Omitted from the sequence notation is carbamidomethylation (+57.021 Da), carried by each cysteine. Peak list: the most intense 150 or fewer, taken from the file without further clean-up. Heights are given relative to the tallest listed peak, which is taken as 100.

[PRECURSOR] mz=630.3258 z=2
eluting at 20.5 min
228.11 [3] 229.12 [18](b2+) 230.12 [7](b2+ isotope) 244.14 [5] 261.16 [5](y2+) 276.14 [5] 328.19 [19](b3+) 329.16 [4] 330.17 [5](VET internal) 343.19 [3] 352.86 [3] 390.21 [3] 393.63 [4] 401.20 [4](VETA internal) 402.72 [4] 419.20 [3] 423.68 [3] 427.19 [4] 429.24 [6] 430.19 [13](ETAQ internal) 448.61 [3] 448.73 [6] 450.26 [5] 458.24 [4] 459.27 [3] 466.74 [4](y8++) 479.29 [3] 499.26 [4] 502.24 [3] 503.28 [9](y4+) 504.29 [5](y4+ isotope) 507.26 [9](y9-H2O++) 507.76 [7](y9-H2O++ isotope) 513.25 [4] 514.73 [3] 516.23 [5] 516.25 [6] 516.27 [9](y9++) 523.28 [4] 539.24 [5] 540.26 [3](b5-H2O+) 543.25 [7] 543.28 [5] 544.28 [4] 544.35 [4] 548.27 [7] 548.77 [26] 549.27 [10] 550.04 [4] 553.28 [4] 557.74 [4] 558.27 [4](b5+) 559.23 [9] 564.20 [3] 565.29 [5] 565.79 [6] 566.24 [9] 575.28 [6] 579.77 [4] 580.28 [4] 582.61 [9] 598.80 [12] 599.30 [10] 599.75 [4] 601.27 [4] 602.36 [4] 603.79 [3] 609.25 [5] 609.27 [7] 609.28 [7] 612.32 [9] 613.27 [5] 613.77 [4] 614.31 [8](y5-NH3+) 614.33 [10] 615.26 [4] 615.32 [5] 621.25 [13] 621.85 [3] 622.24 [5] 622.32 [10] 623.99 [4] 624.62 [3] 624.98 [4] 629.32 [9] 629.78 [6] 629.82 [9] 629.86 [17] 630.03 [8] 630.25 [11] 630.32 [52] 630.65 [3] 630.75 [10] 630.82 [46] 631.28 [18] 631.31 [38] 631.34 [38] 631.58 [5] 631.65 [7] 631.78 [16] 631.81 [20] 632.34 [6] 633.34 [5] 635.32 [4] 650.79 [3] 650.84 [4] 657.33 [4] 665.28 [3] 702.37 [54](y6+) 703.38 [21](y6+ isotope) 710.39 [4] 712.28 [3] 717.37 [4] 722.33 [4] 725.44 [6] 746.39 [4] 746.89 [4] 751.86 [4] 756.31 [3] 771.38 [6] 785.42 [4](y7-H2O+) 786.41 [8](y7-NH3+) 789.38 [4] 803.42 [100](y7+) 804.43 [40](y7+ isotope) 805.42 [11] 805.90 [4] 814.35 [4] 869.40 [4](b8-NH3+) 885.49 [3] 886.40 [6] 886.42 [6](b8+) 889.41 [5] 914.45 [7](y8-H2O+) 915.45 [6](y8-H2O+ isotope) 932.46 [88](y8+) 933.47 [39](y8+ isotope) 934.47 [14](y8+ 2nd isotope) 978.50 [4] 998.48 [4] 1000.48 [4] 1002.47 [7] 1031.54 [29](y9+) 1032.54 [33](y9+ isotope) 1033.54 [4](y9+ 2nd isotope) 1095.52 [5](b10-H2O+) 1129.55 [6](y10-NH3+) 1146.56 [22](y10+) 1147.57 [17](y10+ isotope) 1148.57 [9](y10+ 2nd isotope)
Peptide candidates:
- IDVETAQEINK: 99%
Formula: C53H90N14O21
Error: -2.7 ppm
Intensity explained: 44%
Bonds covered: 8 of 10
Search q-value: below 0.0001

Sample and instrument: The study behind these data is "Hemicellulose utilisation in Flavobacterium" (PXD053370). Sample origin: Flavobacterium sp. F52. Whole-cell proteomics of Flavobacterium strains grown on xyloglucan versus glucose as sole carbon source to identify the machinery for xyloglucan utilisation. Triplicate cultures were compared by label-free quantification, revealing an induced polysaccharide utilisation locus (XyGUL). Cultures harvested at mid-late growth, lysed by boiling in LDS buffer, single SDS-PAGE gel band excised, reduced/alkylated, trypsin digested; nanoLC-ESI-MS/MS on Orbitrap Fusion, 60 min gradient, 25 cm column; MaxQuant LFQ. Sample details: strain: DSM2064 (UW101); material: whole cells; medium: minimal A medium with glucose. Proteolytic enzyme: trypsin. Analysis was carried out on Orbitrap Fusion.